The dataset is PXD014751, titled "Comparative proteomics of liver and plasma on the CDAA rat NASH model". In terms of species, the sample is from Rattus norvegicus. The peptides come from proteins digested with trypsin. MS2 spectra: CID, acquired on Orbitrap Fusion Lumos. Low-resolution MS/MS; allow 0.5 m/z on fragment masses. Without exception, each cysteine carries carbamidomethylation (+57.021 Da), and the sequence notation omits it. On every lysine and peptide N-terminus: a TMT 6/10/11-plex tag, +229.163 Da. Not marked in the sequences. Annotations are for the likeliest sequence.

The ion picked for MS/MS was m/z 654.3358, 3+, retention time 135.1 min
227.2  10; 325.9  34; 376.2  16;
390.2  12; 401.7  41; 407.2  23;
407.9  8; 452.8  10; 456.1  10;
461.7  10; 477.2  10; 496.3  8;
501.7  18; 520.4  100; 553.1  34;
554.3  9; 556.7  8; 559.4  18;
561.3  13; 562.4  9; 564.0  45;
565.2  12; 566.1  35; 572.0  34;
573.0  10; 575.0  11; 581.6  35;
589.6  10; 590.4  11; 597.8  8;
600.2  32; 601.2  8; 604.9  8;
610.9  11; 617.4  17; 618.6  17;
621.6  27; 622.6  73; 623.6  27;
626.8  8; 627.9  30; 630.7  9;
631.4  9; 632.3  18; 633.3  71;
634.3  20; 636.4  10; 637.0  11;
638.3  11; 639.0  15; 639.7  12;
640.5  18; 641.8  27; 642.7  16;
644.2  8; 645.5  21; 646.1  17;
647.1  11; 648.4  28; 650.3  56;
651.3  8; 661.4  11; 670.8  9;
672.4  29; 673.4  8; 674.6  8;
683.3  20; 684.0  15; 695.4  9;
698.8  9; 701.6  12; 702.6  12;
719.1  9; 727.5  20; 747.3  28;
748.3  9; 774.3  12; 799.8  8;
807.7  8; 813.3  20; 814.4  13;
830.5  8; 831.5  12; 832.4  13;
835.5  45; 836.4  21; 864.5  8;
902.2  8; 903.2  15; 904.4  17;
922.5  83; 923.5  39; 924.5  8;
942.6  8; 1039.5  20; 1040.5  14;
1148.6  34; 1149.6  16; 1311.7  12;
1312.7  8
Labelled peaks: y4 496.3, y5 553.1, y6 650.3, y6++ 325.9, y7 813.3, y7++ 407.2, y9 1039.5, y9++ 520.4, y10++ 564.0, y11++ 645.5, b3 559.4, b4 672.4, b5 835.5, b6 922.5, b8 1148.6, b8++ 575.0, b9 1311.7, y6-H2O 632.3, y6-NH3 633.3, b8-H2O++ 566.1, y5 iso1 554.3, y6-NH3 iso1 634.3, y6 iso1 651.3, b4 iso1 673.4, y7 iso1 814.4, b5 iso1 836.4, b6 iso1 923.5, y9 iso1 1040.5, b8 iso1 1149.6, b9 iso1 1312.7
Peptide: LTDLYSPEYPGPSHR
How sure: 0.99
Formula: C86[13C]4H134N21[15N]O27; Monoisotopic mass: 1959.9893 Da; Error: -1.9 ppm; Backbone bonds with an ion: 8 of 14; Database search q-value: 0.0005; Measured neutral mass: 1959.986 Da; Order not shown by the fragments: L1-D3, P7-E8, P12-R15